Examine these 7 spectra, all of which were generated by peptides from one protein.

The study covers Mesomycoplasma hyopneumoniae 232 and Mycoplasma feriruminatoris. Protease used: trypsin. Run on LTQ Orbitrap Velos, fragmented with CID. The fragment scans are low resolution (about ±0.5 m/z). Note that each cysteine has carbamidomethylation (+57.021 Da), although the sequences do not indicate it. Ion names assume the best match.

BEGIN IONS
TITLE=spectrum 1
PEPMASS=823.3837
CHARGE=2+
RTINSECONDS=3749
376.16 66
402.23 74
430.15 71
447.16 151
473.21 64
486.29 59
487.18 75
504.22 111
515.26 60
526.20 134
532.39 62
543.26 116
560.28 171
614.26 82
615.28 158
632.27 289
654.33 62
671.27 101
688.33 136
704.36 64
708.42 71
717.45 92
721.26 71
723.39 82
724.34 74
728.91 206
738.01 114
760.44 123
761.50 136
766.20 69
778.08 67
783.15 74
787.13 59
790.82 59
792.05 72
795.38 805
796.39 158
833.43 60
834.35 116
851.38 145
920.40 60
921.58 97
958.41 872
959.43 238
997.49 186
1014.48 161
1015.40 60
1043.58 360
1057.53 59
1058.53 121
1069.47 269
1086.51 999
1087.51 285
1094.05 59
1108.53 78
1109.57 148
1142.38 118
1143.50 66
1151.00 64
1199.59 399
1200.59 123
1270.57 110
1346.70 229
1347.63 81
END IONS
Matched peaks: 1086.51 [y8+], 958.41 [y7+], 795.38 [y6+], 1199.59 [y9+], 632.27 [y5+], 1087.51 [y8+ isotope], 1069.47 [y8-NH3+], 959.43 [y7+ isotope], 1346.70 [y10+], 997.49 [b8-NH3+], 560.28 [b5+], 1014.48 [b8+], 615.28 [y5-NH3+], 796.39 [y6+ isotope], 447.16 [b4+], 851.38 [b7+], 688.33 [b6+], 1200.59 [y9+ isotope], 1142.38 [b9+], 543.26 [b5-NH3+], 834.35 [b7-NH3+], 738.01 [y11++], 504.22 [y4+], 1270.57 [b10+], 671.27 [b6-NH3+], 614.26 [y5-H2O+], 1347.63 [y10+ isotope], 487.18 [y4-NH3+], 430.15 [b4-NH3+], 376.16 [y3+], 1143.50 [b9+ isotope], 532.39 [a5+], 1015.40 [b8+ isotope], 833.43 [b7-H2O+], 486.29 [y4-H2O+]
Top hit: GNQFIQYYQQNDK, 0.99

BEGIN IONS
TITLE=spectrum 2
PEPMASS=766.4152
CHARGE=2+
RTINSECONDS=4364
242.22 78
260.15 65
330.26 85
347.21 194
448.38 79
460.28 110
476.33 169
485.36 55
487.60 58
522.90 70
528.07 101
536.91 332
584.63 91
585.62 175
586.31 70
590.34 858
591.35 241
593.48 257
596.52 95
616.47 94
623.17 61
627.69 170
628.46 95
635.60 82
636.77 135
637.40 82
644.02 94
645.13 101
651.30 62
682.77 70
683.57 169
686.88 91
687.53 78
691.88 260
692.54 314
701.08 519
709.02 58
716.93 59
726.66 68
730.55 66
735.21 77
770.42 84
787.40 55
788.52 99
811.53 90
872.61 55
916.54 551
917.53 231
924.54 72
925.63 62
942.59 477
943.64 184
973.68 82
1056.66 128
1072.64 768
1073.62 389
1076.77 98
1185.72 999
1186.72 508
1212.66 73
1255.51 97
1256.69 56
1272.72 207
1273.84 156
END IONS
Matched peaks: 1185.72 [b11+], 590.34 [b5+], 1072.64 [b10+], 916.54 [b8+], 701.08 [b13++], 1186.72 [b11+ isotope], 942.59 [y9+], 1073.62 [b10+ isotope], 536.91 [b10++], 593.48 [b11++], 591.35 [b5+ isotope], 917.53 [b8+ isotope], 1272.72 [b12+], 347.21 [y3+], 943.64 [y9+ isotope], 476.33 [b4+], 1273.84 [b12+ isotope], 1056.66 [y10+], 460.28 [y4+], 788.52 [b7+], 616.47 [y6+], 330.26 [y3-NH3+], 770.42 [b7-H2O+], 973.68 [b9+], 448.38 [a4+], 687.53 [b6+], 242.22 [y2-H2O+], 1212.66 [y12+], 924.54 [y9-H2O+], 260.15 [y2+]
Top hit: YRGVNPTQGVISQL, 0.99

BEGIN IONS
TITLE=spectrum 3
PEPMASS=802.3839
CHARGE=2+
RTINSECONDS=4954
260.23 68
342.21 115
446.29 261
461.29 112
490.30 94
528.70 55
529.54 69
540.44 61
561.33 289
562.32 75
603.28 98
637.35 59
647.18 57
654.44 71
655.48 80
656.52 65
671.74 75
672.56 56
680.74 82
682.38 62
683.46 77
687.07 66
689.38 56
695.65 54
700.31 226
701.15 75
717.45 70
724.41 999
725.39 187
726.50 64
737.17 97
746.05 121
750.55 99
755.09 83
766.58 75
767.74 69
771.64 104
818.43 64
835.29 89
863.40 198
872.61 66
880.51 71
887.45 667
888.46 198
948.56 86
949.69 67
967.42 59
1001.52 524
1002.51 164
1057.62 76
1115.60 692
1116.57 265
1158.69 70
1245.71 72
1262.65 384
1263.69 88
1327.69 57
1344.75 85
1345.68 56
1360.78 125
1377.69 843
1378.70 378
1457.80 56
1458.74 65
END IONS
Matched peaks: 724.41 [y6+], 1377.69 [y11+], 1115.60 [y9+], 887.45 [y7+], 1001.52 [y8+], 1262.65 [y10+], 1378.70 [y11+ isotope], 561.33 [y5+], 1116.57 [y9+ isotope], 446.29 [y4+], 700.31 [b6-NH3+], 863.40 [b7-NH3+], 888.46 [y7+ isotope], 725.39 [y6+ isotope], 1002.51 [y8+ isotope], 746.05 [y12++], 342.21 [b3+], 461.29 [a4+], 603.28 [b5+], 1263.69 [y10+ isotope], 1344.75 [b11+], 562.32 [y5+ isotope], 701.15 [b6-NH3+ isotope], 880.51 [b7+], 717.45 [b6+], 1158.69 [b9+], 260.23 [y2+], 1327.69 [b11-NH3+], 1345.68 [b11+ isotope], 1457.80 [b12+]
Top hit: LLDFNNYYDGEIK, 0.99

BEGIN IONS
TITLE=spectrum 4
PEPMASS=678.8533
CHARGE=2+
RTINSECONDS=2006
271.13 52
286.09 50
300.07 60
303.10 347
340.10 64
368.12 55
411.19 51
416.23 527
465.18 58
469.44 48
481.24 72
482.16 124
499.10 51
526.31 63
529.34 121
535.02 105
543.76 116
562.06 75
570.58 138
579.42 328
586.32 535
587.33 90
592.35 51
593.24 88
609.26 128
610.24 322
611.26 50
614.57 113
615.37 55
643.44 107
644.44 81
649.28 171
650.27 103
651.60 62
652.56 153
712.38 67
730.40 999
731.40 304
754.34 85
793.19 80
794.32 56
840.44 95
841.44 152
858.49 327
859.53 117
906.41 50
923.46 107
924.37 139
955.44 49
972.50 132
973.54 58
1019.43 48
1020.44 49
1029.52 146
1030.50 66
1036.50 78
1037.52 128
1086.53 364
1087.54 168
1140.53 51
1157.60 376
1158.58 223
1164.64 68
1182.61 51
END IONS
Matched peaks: 730.40 [y7+], 586.32 [y5+], 416.23 [y3+], 1157.60 [y12+], 1086.53 [y11+], 303.10 [y2+], 579.42 [y12++], 858.49 [y8+], 610.24 [b7-NH3+], 731.40 [y7+ isotope], 1158.58 [y12+ isotope], 1087.54 [y11+ isotope], 841.44 [y8-NH3+], 1029.52 [y10+], 924.37 [b11-NH3+], 972.50 [y9+], 609.26 [b7-H2O+], 1037.52 [b12-NH3+], 482.16 [b6-NH3+], 529.34 [y4+], 859.53 [y8+ isotope], 543.76 [y11++], 923.46 [b11-H2O+], 840.44 [y8-H2O+], 587.33 [y5+ isotope], 754.34 [b9-NH3+], 1036.50 [b12-H2O+], 481.24 [b6-H2O+], 1164.64 [b13-H2O+], 712.38 [y7-H2O+], 1030.50 [y10+ isotope], 300.07 [a4+], 973.54 [y9+ isotope], 368.12 [b5-NH3+], 271.13 [b3+], 499.10 [b6+], 1140.53 [y12-NH3+], 1182.61 [b13+], 611.26 [b7-NH3+ isotope], 286.09 [y2-NH3+], 955.44 [y9-NH3+]
Top hit: QAAGGNQGSGLIQR, 0.99

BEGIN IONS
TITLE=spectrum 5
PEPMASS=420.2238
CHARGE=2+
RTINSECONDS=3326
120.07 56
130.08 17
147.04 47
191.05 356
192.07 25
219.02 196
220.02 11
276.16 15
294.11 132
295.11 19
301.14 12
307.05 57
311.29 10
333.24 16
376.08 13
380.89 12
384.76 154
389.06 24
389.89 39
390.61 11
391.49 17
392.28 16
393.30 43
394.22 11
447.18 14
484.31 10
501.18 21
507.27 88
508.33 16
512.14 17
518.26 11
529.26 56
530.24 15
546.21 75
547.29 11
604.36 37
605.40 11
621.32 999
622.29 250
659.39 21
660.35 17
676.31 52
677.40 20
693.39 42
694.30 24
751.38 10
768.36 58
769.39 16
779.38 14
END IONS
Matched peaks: 621.32 [y5+], 191.05 [a2+], 622.29 [y5+ isotope], 219.02 [b2+], 384.76 [y6++], 294.11 [y2+], 507.27 [y4+], 546.21 [b5+], 768.36 [y6+], 529.26 [b5-NH3+], 120.07 [imm(F)], 676.31 [b6-NH3+], 147.04 [y1+], 393.30 [y3+], 693.39 [b6+], 604.36 [y5-NH3+], 694.30 [b6+ isotope], 677.40 [b6-NH3+ isotope], 769.39 [y6+ isotope], 508.33 [y4+ isotope], 530.24 [b5-NH3+ isotope], 605.40 [y5-NH3+ isotope], 394.22 [y3+ isotope], 547.29 [b5+ isotope]
Top hit: AFNNVFK, 0.99

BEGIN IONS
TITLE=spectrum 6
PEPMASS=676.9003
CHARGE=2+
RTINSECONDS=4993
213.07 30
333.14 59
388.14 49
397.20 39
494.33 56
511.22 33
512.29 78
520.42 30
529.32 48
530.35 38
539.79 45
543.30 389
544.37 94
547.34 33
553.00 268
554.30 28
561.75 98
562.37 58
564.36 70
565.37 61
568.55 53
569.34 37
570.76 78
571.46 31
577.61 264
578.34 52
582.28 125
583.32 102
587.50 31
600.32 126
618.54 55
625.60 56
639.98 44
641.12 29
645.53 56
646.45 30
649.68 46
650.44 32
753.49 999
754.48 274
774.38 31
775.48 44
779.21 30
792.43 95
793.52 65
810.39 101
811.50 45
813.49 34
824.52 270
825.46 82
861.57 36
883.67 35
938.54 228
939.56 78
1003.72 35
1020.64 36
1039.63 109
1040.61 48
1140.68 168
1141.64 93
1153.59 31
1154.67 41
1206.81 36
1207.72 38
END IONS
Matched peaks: 753.49 [y6+], 543.30 [y4+], 754.48 [y6+ isotope], 824.52 [y7+], 938.54 [y8+], 1140.68 [y10+], 600.32 [b6+], 582.28 [b6-H2O+], 1039.63 [y9+], 810.39 [b8+], 561.75 [y10-H2O++], 792.43 [b8-H2O+], 544.37 [y4+ isotope], 1141.64 [y10+ isotope], 825.46 [y7+ isotope], 512.29 [b5-NH3+], 939.56 [y8+ isotope], 333.14 [y2+], 1040.61 [y9+ isotope], 529.32 [b5+], 811.50 [b8+ isotope], 397.20 [b4-H2O+], 1020.64 [b10+], 1206.81 [b11+], 520.42 [y9++], 213.07 [b2+]
Top hit: VLTTNAPLPLWK, 0.99

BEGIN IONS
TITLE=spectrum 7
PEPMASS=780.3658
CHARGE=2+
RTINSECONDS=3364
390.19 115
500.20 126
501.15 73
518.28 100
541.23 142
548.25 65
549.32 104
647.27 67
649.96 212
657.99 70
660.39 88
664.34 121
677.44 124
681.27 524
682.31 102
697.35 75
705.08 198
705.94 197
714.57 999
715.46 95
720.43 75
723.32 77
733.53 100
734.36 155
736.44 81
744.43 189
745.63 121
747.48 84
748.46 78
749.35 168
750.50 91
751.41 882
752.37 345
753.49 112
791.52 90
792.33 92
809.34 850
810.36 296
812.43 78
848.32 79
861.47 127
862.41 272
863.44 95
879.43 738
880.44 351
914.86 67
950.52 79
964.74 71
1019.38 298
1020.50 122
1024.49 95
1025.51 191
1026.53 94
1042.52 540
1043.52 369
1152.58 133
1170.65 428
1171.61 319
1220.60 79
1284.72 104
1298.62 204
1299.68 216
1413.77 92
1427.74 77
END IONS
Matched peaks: 751.41 [b7+], 809.34 [y6+], 879.43 [b8+], 1042.52 [b9+], 681.27 [y5+], 1170.65 [b10+], 1043.52 [b9+ isotope], 880.44 [b8+ isotope], 752.37 [b7+ isotope], 1171.61 [b10+ isotope], 1019.38 [y8+], 810.36 [y6+ isotope], 862.41 [b8-NH3+], 1298.62 [b11+], 1025.51 [b9-NH3+], 734.36 [b7-NH3+], 541.23 [b5+], 1152.58 [b10-H2O+], 861.47 [b8-H2O+], 500.20 [y4-H2O+], 1020.50 [y8+ isotope], 664.34 [y5-NH3+], 390.19 [y3+], 682.31 [y5+ isotope], 518.28 [y4+], 863.44 [b8-NH3+ isotope], 1024.49 [b9-H2O+], 1026.53 [b9-NH3+ isotope], 792.33 [y6-NH3+], 1220.60 [y10+], 1427.74 [b12+], 723.32 [a7+]
Top hit: LPENSPIQYQQEN, 0.90

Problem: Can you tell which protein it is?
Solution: Uncharacterized protein (mhp493, Q600G2, Mesomycoplasma hyopneumoniae).